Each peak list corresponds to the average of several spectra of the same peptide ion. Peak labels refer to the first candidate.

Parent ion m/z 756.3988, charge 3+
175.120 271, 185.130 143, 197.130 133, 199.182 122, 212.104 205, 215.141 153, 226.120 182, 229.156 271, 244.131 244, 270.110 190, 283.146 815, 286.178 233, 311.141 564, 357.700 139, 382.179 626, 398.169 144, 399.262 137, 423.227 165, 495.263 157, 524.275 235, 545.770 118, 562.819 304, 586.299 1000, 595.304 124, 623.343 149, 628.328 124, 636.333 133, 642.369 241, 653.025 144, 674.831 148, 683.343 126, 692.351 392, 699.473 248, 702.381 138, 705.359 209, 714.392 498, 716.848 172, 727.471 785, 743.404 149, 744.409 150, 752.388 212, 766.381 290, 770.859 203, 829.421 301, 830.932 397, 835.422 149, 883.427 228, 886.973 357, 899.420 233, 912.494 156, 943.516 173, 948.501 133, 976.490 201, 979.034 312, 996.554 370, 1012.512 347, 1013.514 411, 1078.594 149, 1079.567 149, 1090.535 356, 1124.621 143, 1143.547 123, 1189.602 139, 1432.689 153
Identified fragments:
586.299: y5
283.146: a2
382.179: b3
311.141: b2
714.392: y6
886.973: y15++
1090.535: y9
979.034: y17++
829.421: y7
766.381: y13++
175.120: y1
244.131: int. DK
976.490: y8
943.516: y16++
716.848: y12++
495.263: b4
1432.689: y12
1078.594: b9
653.025: y17+++
185.130: int. AL
1189.602: y10
357.700: y6++
595.304: y10++
545.770: y9++
Likeliest peptide: YFALLKVNEVNFDKPENAR
Confidence: 0.99
Close rivals: none in contention
Modified residues: none; Chemical formula: C104H159N27O30; Explained intensity: 46%; Protein's organism: Escherichia coli; Residues the ladder does not order: Y1-F2, L5-K6, N8-E9, P15-A18

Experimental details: The sample is from Escherichia coli. Precursor fragmentation: HCD.